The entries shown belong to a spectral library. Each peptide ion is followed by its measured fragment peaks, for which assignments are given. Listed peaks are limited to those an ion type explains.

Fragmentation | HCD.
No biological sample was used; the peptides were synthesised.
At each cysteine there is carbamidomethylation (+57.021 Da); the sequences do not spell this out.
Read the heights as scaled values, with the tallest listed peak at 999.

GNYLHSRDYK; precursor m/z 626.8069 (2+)
110.070	133	H immonium
129.102	687	y1-H2O
130.085	103	y1-NH3
136.075	415	Y immonium
147.112	282	y1
172.070	246	b2
307.142	145	a3
310.174	457	y2
335.136	570	b3
403.201	200	y6^2+
448.218	101	b4
472.223	147	b8^2+
541.273	183	y8^2+
553.763	102	b9^2+
563.283	236	y4-H2O
585.286	199	b5
617.802	470	p-H2O^2+
618.292	462	p-NH3^2+
668.331	445	y5
805.394	999	y6
918.474	303	y7
943.437	478	b8
Probability: 99%

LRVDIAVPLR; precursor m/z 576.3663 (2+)
112.087	30	R-NH3 immonium
157.109	37	y1-H2O
158.092	70	y1-NH3
175.119	924	y1
183.150	101	internal PL-CO
211.145	126	internal PL
253.166	586	b2-NH3
270.192	187	b2
271.177	45	y2-NH3
352.234	39	b3-NH3
368.229	602	y3-NH3
385.256	296	y3
467.257	115	b4-NH3
484.284	828	b4
511.312	167	y9-NH3^2+
519.824	62	y9^2+
555.361	397	y5
580.349	82	b5-NH3
597.373	77	b5
651.388	30	b6-NH3
668.443	999	y6
739.483	239	a7
750.452	35	b7-NH3
767.478	869	b7
783.472	315	y7
882.542	633	y8
949.619	342	a9
977.616	461	b9
1021.612	71	y9-NH3
Probability: 99%

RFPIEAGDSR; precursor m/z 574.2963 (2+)
112.087	124	R-NH3 immonium
120.081	51	F immonium
157.109	160	y1-H2O
158.092	100	y1-NH3
175.119	182	y1
183.149	72	internal PI-CO
211.144	44	internal PI
244.141	43	y2-H2O
245.125	126	y2-NH3
262.151	999	y2
276.182	124	a2
287.150	105	b2-NH3
304.176	117	b2
340.186	43	internal PIE
360.152	25	y3-NH3
411.226	24	internal PIEA
422.712	58	y8^2+
434.198	31	y4
486.319	50	a4
488.205	21	y5-NH3
505.237	165	y5
514.315	57	b4
565.290	76	p-H2O^2+
565.784	261	p-NH3^2+
583.272	33	internal PIEAGD
615.359	57	a5
626.331	45	b5-NH3
634.276	96	y6
643.356	175	b5
686.403	24	a6
714.395	35	b6
747.358	49	y7
771.415	65	b7
826.402	22	y8-H2O
827.396	27	y8-NH3
844.416	365	y8
869.417	114	b8-NH3
886.442	516	b8
945.481	25	a9
973.468	41	b9
991.484	187	y9
Probability: 99%

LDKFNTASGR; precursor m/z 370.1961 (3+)
120.081	81	F immonium
158.093	66	y1-NH3
175.119	121	y1
201.123	73	a2
215.113	46	y2-NH3
229.117	49	b2
232.140	124	y2
244.129	151	b4-NH3^2+
302.145	59	y3-NH3
319.172	999	y3
351.184	48	b6-H2O^2+
360.190	45	b6^2+
364.195	46	p-H2O^3+
390.209	478	y4
431.728	51	y8-H2O^2+
432.222	64	y8-NH3^2+
440.735	195	y8^2+
473.246	47	y5-H2O
486.271	31	b4-H2O
489.243	163	y9-H2O^2+
489.739	188	y9-NH3^2+
491.256	238	y5
498.248	372	y9^2+
504.282	43	b4
505.240	29	internal DKFN
587.292	101	y6-H2O
588.274	127	y6-NH3
605.299	302	y6
618.321	63	b5
701.357	61	b6-H2O
719.375	59	b6
734.359	99	y7-H2O
735.348	113	y7-NH3
752.368	492	y7
Probability: 99%